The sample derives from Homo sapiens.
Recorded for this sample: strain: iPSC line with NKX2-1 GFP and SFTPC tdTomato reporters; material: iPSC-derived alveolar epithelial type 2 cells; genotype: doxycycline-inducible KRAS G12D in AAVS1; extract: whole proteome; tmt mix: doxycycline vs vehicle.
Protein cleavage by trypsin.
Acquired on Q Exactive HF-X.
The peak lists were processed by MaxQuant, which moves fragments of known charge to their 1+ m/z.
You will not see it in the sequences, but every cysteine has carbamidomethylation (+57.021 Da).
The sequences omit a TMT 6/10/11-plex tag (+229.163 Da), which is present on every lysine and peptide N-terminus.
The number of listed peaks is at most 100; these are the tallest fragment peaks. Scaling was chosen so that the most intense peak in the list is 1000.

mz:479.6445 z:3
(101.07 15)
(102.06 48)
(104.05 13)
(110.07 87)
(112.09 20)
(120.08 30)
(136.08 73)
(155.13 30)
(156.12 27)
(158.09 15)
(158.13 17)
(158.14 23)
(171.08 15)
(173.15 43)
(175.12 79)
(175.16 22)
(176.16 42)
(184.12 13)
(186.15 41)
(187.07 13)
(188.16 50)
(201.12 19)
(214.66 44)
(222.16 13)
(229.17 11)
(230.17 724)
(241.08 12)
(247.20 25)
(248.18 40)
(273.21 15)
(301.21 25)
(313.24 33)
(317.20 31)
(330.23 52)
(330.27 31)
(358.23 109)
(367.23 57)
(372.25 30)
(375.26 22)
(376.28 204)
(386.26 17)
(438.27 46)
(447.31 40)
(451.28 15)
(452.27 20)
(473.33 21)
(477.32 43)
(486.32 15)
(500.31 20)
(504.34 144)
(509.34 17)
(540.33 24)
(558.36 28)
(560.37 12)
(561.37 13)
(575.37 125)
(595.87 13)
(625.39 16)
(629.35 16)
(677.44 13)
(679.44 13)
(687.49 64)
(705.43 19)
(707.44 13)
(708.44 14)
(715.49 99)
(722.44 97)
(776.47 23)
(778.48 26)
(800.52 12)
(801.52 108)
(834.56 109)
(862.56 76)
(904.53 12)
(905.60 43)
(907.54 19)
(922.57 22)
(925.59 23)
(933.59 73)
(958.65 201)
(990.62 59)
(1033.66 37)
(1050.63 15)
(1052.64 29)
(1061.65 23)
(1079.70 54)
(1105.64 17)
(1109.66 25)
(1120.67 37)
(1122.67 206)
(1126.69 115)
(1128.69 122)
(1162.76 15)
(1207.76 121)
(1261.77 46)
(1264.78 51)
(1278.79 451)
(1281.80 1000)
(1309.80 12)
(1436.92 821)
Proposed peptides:
- QKFAGAK, secure, 99%
Modified residues: only the fixed ones
Calculated monoisotopic mass: 1435.9120 Da
Mass error: -0.2 ppm
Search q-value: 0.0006
Taxon: Homo sapiens
Order not fixed by the main ion series: none
Assigned peaks:
1436.92 prec
230.17 cleaved tag
376.28 y1
504.34 y3
575.37 y4
358.23 b1
834.56 a3
715.49 b2
722.44 y5
862.56 b3
933.59 b4
687.49 a2
990.62 b5
1079.70 y6
330.23 a1
905.60 a4
447.31 y2
1033.66 a6
120.08 imm(F)
1061.65 b6
486.32 y3-H2O
101.07 imm(Q)